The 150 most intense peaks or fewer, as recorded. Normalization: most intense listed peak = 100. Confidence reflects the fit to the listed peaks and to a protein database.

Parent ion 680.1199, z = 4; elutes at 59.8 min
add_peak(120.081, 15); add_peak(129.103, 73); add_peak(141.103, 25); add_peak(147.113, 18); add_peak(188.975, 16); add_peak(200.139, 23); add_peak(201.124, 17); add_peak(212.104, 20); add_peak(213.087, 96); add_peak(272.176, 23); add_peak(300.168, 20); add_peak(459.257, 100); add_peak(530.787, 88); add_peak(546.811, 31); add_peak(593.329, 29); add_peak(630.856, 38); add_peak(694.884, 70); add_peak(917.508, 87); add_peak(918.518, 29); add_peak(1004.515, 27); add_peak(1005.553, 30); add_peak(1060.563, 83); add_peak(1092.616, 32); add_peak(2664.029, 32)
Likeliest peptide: VKQSLAQSHLPAQPDISPNIFEAVK, probability 0.90
PTMs: none
Elemental formula: C122H197N33O37
Mass error: -1.6 ppm
Share of listed intensity explained: 64%
Bonds covered: 6 of 24
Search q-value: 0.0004
Taxon: Homo sapiens
Neutral mass: 2716.450 Da
Peak labels:
| m/z | ion |
|---|---|
| 147.113 | y1 |
| 593.329 | y5 |
| 917.508 | y8 |
| 459.257 | y8²⁺ |
| 1092.616 | b10 |
| 546.811 | b10²⁺ |
| 630.856 | b12²⁺ |
| 694.884 | b13²⁺ |
| 129.103 | y1-H2O |
| 201.124 | int SL |
| 212.104 | int PN |
| 213.087 | int PD |
| 120.081 | imm. F |
| 918.518 | y8+i |

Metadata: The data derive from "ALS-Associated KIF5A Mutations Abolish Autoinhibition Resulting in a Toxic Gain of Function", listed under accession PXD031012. The sample material stems from Homo sapiens. Recorded for this sample: strain: SK-N-AS; material: cell lysate; treatment: anti-V5 immunoprecipitation; time: 24 h after transfection; extract: V5 immunoprecipitate eluate; method: nanoLC C18, positive mode, DDA, Q Exactive. Digestion: trypsin.